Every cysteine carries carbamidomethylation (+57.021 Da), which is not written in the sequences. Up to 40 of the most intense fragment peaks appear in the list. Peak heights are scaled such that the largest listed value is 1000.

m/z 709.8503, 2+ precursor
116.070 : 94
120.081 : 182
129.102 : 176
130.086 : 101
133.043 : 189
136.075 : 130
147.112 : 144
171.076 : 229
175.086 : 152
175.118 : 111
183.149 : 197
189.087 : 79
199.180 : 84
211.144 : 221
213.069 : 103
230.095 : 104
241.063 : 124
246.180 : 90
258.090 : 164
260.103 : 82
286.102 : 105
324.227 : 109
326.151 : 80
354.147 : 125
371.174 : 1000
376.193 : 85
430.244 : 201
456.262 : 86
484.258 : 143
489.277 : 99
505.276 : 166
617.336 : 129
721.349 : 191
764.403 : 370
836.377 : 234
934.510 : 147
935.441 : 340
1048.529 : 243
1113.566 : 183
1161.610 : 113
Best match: CPLLVDSEGW(ox)VK
Posterior probability: 70%
Observed mass: 1417.686 Da
Peaks accounted for:
129.102  y1-H2O+
130.086  y1-NH3+
133.043  a1+
147.112  y1+
183.149  int(PL-CO)
211.144  int(PL)
230.095  a2+
246.180  y2+
258.090  b2+
260.103  int(GW(ox))
324.227  int(PLL)
371.174  b3+
430.244  y3-H2O+
456.262  a4+
484.258  b4+
505.276  y4+
721.349  y6+
836.377  y7+
935.441  y8+
1048.529  y9+
1161.610  y10+

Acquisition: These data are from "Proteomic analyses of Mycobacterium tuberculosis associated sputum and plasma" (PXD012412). Species listed for the study: Mycobacterium tuberculosis and Homo sapiens. Proteomic survey of sputum and blood plasma from people with active tuberculosis, latent tuberculosis and healthy individuals, aiming to find biomarkers that distinguish infection outcomes. Experimental condition: extract: FASP tryptic digest. The proteins underwent trypsin digestion. How were the spectra acquired? On Q Exactive, using HCD.